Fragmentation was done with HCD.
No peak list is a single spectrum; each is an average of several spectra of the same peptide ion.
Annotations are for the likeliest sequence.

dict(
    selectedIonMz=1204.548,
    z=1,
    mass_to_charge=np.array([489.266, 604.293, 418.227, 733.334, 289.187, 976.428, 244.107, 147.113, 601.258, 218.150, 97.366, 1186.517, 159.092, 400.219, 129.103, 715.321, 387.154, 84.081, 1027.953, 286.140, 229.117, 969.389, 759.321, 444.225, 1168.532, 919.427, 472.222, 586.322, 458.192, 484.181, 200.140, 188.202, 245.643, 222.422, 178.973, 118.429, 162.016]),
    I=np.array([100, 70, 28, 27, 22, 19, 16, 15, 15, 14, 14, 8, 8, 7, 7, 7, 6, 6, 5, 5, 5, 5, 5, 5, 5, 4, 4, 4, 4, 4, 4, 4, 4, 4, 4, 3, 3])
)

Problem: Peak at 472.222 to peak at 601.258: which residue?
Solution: It works out to 129.036, which fits glutamate (E) (residue mass 129.043).

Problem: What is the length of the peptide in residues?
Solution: 11 residues in total.

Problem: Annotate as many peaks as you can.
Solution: 147.113 y1+ +K | 218.150 y2+ +A | 289.187 y3+ +A | 418.227 y4+ +E | 489.266 y5+ +A | 604.293 y6+ +N[+0.9840] | 733.334 y7+ +E | 919.427 y8+ +W | 976.428 y9+ +G | 229.117 b2+ +VE | 286.140 b3+ +G | 472.222 b4+ +W | 601.258 b5+ +E | 129.103 y1-H2O+ | 200.140 y2-H2O+ | 400.219 y4-H2O+ | 715.321 y7-H2O+ | 969.389 b9-H2O+ | 444.225 a4+ | 1186.517 parent-H2O+ | 244.107 internal GW | 387.154 internal N[+0.9840]AEA | 84.081 immonium K-NH3 | 159.092 immonium W

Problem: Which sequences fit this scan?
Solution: VEGWEN[+0.9840]AEAAK (99%)

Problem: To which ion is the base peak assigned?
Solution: The peak at m/z 489.266 belongs to y5+, i.e. the last 5 residues (AEAAK), charge 1+.

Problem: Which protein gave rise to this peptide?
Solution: Inorganic pyrophosphatase (ppa, P0A7A9), residues 153 to 163.